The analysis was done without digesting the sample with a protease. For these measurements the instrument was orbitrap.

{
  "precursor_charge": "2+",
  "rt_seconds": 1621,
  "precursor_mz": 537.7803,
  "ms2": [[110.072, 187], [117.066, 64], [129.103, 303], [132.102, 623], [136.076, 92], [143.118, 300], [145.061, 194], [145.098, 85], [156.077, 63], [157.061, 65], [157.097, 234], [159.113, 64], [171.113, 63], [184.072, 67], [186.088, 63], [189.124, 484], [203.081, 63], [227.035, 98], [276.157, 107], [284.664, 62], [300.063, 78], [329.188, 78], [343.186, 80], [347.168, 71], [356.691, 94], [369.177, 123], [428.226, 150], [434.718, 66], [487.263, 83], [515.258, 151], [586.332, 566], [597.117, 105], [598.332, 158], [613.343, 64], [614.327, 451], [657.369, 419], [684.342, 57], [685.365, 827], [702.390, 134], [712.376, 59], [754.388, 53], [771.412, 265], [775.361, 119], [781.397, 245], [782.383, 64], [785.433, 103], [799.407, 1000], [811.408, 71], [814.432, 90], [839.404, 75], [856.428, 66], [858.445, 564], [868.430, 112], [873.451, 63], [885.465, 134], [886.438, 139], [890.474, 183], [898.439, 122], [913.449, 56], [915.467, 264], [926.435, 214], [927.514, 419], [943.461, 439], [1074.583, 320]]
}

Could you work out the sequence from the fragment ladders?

Neutral mass 1073.546 Da (precursor m/z 537.7803, 2+).

For the y series, read from the C-terminus and start from water plus a proton (19.018):
y1 132.102: +113.084 = L/I
y2 189.124: +57.022 = G
y3 276.157: +87.033 = S
y ion 890.474: +614.317 = a stretch of undetermined residues
From the final y ion to the whole peptide (MH+): 184.08 = a gap (could be P + S, in either order)

b series, read from the N-terminus, beginning at a proton (1.007):
b ion 428.226: +427.219 = a stretch of undetermined residues
b ion 515.258: +87.032 = S
b ion 614.327: +99.069 = V
b ion 685.365: +71.038 = A
b ion 799.407: +114.042 = N
b ion 886.438: +87.031 = S
b ion 943.461: +57.023 = G
Gap between the last b ion and the whole peptide (MH+, less water): 113.08 = L/I

b 428.226 plus y 890.474 differs from the neutral mass plus two protons by 243.14 = a gap (could be D + K, or R + S, in either order)

These singly charged ions give only part of the sequence: <gap 184.08><gap 243.14>SVANSGL. I and L are not distinguished.

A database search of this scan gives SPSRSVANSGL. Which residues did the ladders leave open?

Gap 184.08 -> SP (184.085)
Gap 243.14 -> SR (243.133)
Whole peptide: calculated 1073.547 Da, measured 1073.546.

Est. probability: 99%
What each peak is: int(SG-CO) at 117.07, y1 at 132.10, int(SG) at 145.06, a2 at 157.10, y2-H2O at 171.11, int(AN) at 186.09, y2 at 189.12, y3 at 276.16, b7²⁺ at 343.19, b4 at 428.23, b9-H2O²⁺ at 434.72, a5 at 487.26, b5 at 515.26, a6 at 586.33, int(PSRSVA) at 598.33, b6 at 614.33, a7 at 657.37, b7 at 685.37, a8 at 771.41, b8-H2O at 781.40, b8-NH3 at 782.38, y8-H2O at 785.43, b8 at 799.41, a9 at 858.45, b9-H2O at 868.43, y9-NH3 at 873.45, b9 at 886.44, y9 at 890.47, a10 at 915.47, b10-NH3 at 926.44, b10 at 943.46